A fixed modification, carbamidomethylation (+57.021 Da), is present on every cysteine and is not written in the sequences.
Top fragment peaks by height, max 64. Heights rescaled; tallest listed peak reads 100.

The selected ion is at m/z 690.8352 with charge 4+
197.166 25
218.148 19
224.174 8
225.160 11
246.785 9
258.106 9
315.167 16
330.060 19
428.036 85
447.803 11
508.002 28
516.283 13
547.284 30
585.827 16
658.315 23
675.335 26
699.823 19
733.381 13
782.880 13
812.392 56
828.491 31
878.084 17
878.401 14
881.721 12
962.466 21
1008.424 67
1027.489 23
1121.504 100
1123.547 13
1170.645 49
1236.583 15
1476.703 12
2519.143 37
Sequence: KLSDEERDYIIGGQESQHQTNNAK
Reliability: 90%
Next best: none found
PTMs: none
Molecular formula: C114H182N36O44
Calculated monoisotopic mass: 2759.3111 Da
Precursor mass error: +0.2 ppm
Intensity explained: 33%
Bonds covered: 8 of 23
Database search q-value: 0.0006
Neutral mass: 2759.312 Da
Stretches of unproven order: S3-I11, G12-E15, S16-Q17, T20-N22, A23-K24
Matched peaks: 812.392 -> y7, 2519.143 -> y22, 547.284 -> y5, 675.335 -> y6, 658.315 -> y6-NH3, 1027.489 -> y9, 699.823 -> y13 2+, 218.148 -> y2, 878.084 -> y23 3+, 315.167 -> y3-NH3, 225.160 -> b2-NH3, 224.174 -> b2-H2O

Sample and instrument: Proteins were subjected to digestion with trypsin.